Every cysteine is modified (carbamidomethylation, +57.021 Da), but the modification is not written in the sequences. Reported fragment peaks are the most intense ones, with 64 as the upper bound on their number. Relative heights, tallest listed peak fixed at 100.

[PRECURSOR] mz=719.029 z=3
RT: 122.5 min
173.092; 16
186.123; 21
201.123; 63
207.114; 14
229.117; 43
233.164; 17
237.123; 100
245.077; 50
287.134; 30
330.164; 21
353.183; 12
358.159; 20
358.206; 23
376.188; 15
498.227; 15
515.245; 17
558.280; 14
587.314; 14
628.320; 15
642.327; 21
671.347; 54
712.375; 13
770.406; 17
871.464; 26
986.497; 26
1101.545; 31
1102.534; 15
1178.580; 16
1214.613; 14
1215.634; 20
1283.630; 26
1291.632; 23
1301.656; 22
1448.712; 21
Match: TANVELTKEDISFIDELFA 99%
Mods: none | Formula: C97H151N21O34 | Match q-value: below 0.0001 | Precursor neutral mass: 2154.065 Da | Residues whose order the peaks leave open: T1-A2, V4-E5, T7-E9, I14-L17, F18-A19
Identified fragments: 237.123 [y2], 201.123 [internal-IS], 245.077 [internal-ED], 229.117 [internal-VE], 1101.545 [b10], 287.134 [b3], 1283.630 [b12-H2O], 986.497 [b9], 1301.656 [b12], 1448.712 [b13], 642.327 [b12-H2O(2+)], 358.159 [internal-EDI], 515.245 [b5], 173.092 [b2], 628.320 [b6], 376.188 [internal-FID], 498.227 [b5-NH3], 1214.613 [b11]

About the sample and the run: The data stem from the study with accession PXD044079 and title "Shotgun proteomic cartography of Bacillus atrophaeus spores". Organism(s): Bacillus atrophaeus ATCC 9372. Recorded for this sample: strain: ATCC 9372; material: spores; extract: SDS-PAGE single band, trypsin digest. Digested with trypsin. For these measurements the instrument was Q Exactive HF.